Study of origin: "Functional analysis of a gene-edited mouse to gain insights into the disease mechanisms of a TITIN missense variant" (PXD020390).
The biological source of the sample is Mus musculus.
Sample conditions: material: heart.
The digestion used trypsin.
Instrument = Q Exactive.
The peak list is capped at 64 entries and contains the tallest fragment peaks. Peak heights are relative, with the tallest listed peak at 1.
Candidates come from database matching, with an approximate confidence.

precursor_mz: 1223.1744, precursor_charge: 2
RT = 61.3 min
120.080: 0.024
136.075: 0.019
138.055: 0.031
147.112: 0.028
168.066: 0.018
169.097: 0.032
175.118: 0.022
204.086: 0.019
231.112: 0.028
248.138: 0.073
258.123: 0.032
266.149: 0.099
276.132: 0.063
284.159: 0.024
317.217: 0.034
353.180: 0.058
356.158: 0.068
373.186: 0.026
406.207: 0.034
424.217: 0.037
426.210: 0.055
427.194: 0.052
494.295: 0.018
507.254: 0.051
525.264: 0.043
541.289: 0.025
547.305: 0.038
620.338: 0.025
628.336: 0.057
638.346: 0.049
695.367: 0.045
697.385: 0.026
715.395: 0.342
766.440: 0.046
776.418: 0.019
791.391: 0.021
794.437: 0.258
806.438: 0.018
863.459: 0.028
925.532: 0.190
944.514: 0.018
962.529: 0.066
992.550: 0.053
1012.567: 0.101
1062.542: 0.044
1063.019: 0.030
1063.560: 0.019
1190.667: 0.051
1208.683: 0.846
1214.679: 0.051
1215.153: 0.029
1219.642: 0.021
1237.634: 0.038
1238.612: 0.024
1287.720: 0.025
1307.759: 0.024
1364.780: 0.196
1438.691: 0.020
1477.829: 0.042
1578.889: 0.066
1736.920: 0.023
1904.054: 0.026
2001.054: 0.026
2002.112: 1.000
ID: QFPAPPASATLGVPVSPLPATEGLK
Match confidence: 0.99
Modified residues: none | Calculated mass: 2444.3315 Da | Intensity explained: 76% | Bonds covered: 13 of 24 | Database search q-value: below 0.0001 | Organism: Mus musculus | Neutral mass: 2444.334 Da
Labelled peaks: immonium F 120.080, y1 147.112, internal PA 169.097, a2 248.138, b2-H2O 258.123, internal PAP 266.149, b2 276.132, internal PVS 284.159, y3 317.217, internal PPAS 353.180, b3-NH3 356.158, b3 373.186, internal PPASA 424.217, b4-H2O 426.210, b4-NH3 427.194, internal PVSPL 494.295, internal PPASAT 525.264, y5 547.305, y7-H2O 697.385, y7 715.395, y9 925.532, y20-NH3^2 944.514, y21-H2O^2 992.550, y10 1012.567, b11-H2O 1063.560, y12-H2O 1190.667, y12 1208.683, b13-H2O 1219.642, b13 1237.634, y13 1307.759, y14 1364.780, y16 1578.889, y21 2002.112